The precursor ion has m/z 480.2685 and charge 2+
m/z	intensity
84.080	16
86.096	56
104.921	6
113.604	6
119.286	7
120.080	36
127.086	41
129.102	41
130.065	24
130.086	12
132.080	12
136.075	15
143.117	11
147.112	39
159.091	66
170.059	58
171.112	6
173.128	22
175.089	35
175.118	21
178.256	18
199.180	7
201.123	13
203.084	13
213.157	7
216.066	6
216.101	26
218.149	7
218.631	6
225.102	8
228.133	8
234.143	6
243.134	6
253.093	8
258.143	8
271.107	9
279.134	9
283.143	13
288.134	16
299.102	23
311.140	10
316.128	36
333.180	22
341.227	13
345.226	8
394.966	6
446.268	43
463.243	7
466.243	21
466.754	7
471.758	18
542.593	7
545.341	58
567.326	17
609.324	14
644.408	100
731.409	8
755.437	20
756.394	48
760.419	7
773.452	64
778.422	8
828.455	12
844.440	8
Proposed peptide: WEVVTGIR (prob. 99%)
Modifications: none; Chemical formula: C44H70N12O12; Calculated mass: 958.5236 Da; Error: -1.2 ppm; Explained intensity: 39%; Backbone bonds with an ion: 6 of 7; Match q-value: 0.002; Measured neutral mass: 958.522 Da
Peaks accounted for: {"imm(L/I)": 86.096, "imm(W)": 159.091, "y_1": 175.118, "int(VTG)": 258.143, "a_2": 288.134, "b_2": 316.128, "y_3": 345.226, "y_4": 446.268, "parent-17^2": 471.758, "y_5": 545.341, "y_6": 644.408, "y_7-18": 755.437, "y_7": 773.452}

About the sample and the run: The sample: organism: Saccharomyces cerevisiae. The digestion used trypsin. Fragmentation mode: HCD.